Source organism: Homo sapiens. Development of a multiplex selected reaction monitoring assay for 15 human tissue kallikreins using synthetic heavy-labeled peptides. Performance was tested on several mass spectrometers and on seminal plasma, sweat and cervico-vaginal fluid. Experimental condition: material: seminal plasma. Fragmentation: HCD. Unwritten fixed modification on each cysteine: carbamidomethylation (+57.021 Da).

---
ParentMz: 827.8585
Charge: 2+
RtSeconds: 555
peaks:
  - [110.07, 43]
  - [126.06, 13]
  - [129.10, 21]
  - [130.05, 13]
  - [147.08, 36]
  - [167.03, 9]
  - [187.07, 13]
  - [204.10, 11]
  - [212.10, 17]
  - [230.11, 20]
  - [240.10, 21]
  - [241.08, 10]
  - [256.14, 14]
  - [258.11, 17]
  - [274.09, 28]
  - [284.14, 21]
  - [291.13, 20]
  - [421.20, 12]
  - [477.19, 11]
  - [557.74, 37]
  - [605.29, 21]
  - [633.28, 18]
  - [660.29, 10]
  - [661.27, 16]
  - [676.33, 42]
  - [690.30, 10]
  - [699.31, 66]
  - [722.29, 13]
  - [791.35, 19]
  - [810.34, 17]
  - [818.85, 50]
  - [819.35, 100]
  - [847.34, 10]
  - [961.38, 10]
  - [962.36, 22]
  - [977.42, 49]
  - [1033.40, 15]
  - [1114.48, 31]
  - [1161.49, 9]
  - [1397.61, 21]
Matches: {"QEPWHGEN[Deamidated]AKGESGQ": "secure"}
Mods: deamidation on N8; Calculated mass: 1653.7019 Da; Precursor mass error: +0.3 ppm; Taxon: Homo sapiens; Precursor neutral mass: 1653.702 Da
Fragment assignments:
110.07	immonium H
130.05	y1-NH3
147.08	y1
187.07	y2-NH3
204.10	y2
230.11	a2
240.10	b2-H2O
241.08	b2-NH3
256.14	internal PW-CO
258.11	b2
284.14	internal PW
291.13	y3
421.20	internal PWH
477.19	y5
557.74	y11^2
605.29	y6
660.29	b5-H2O
661.27	b5-NH3
676.33	y7
690.30	y13-H2O^2
699.31	y13^2
722.29	internal PWHGEN[Deamidated]
791.35	y8
818.85	precursor-H2O^2
819.35	precursor-NH3^2
847.34	b7-NH3
961.38	b8-H2O
962.36	b8-NH3
977.42	y10
1033.40	b9-NH3
1114.48	y11
1161.49	b10-NH3
1397.61	y13